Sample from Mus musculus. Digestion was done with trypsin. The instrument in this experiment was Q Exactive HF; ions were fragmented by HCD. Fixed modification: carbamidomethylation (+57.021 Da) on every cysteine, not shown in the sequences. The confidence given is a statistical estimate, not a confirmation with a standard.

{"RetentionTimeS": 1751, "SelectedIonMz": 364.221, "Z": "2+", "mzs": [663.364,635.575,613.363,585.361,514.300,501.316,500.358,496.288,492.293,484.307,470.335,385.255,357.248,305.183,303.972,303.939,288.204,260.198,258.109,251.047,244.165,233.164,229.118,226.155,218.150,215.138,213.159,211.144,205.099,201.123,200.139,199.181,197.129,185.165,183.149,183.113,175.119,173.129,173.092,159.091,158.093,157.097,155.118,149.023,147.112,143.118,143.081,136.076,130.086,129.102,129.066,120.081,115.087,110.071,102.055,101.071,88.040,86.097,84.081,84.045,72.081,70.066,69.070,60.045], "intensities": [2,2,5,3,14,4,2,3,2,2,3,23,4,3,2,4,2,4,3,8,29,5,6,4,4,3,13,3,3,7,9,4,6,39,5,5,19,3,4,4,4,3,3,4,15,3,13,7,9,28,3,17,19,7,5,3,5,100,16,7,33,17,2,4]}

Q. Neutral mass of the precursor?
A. In daltons, 726.427, from (m/z − 1.00728) × 2.

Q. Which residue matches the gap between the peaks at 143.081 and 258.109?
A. They sit 115.028 apart, and that matches aspartate (D) (residue mass 115.027).

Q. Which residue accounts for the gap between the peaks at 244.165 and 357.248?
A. Spacing 113.083 -> leucine or isoleucine (L/I), residue mass 113.084.

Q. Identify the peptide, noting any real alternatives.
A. AADILPK (almost certain)

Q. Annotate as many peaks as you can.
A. 70.066 is imm(P) | 84.081 is imm(K-NH3) | 86.097 is imm(L/I) | 88.040 is imm(D) | 115.087 is a2 | 129.102 is y1-H2O | 130.086 is y1-NH3 | 143.081 is b2 | 147.112 is y1 | 226.155 is y2-H2O | 244.165 is y2 | 258.109 is b3 | 357.248 is y3 | 470.335 is y4 | 585.361 is y5